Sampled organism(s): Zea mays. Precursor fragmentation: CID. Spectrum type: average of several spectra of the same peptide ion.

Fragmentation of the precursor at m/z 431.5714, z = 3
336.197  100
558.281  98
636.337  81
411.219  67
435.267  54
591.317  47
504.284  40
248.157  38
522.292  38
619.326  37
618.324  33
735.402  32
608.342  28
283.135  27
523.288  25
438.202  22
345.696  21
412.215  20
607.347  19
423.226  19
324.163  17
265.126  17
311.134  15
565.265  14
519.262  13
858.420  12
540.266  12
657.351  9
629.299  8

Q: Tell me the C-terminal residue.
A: K, that is, lysine.

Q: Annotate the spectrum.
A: 336.197 [b3], 558.281 [y4], 636.337 [b6], 411.219 [y3], 435.267 [b4], 504.284 [b5-H2O], 248.157 [y2], 522.292 [b5], 618.324 [b6-H2O], 735.402 [b7], 608.342 [a6], 283.135 [int FY-CO], 523.288 [b5 iso1], 438.202 [int HVSN], 412.215 [y3 iso1], 423.226 [int VHVS], 324.163 [int HVS], 311.134 [int FY], 858.420 [y7], 540.266 [y4-H2O], 657.351 [y5]

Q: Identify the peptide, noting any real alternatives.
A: {"VVHVSNVFYTK": "99%"}

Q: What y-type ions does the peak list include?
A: y2, y3, y4, y5 and y7.

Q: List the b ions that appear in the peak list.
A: b3, b4, b5, b6 and b7.